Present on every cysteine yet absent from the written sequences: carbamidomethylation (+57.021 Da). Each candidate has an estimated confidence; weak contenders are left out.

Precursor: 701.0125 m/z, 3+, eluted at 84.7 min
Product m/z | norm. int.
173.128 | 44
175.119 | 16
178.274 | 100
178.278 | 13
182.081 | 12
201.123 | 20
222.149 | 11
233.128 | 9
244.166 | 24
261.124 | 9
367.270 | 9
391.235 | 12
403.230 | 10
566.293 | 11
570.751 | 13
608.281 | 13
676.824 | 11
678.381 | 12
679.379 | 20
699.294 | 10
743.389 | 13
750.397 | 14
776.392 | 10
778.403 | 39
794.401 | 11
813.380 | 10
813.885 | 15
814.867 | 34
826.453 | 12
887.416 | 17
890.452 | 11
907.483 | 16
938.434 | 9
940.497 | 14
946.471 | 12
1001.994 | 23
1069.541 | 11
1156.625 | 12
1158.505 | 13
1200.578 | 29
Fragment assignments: no assignments
Peptide matches: no confident match

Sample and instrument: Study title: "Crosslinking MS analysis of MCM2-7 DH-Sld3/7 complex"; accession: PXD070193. Derived from Saccharomyces cerevisiae. Experimental condition: run type: fraction series; material: purified MCM2-7 double hexamer-Sld3/Sld7 protein complex; treatment: BS3 crosslinking; dose: 5 mM BS3; extract: tryptic peptides, size exclusion enriched crosslinked peptides; fraction: SEC fraction 10. The proteins had been digested by trypsin. Instrument of acquisition: Orbitrap Fusion Lumos.